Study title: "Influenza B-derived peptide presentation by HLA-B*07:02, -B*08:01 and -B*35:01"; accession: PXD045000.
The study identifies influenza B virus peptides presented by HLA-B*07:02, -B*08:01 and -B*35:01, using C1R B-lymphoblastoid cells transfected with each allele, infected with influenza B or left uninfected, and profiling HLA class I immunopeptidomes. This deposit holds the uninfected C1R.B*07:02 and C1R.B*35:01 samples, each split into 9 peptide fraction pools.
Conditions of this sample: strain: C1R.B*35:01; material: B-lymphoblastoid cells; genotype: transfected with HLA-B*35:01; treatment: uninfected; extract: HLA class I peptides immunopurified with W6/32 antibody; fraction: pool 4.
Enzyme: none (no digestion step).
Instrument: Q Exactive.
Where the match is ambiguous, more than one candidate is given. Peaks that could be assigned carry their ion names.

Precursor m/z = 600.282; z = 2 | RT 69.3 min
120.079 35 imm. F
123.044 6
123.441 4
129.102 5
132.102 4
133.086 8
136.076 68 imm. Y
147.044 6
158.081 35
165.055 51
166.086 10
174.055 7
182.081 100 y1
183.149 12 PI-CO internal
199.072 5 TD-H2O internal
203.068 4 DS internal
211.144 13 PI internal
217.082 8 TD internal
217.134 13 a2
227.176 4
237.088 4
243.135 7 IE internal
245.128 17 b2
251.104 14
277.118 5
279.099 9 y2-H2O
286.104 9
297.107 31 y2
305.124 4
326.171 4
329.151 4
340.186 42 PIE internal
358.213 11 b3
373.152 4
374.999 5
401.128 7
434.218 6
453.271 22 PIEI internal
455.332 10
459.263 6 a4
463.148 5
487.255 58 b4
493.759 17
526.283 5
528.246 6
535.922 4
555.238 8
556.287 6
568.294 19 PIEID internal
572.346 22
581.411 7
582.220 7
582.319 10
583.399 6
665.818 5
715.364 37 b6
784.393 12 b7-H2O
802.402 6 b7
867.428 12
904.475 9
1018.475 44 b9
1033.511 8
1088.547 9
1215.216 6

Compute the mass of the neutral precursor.
By the relation M = (m/z − 1.00728) × 2, M is 1198.549 Da.

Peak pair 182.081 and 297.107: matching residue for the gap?
Observed 115.026, residue mass 115.027, matched to aspartate (D).

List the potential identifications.
FPIEIDSTDY (0.98)

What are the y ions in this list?
y1 and y2.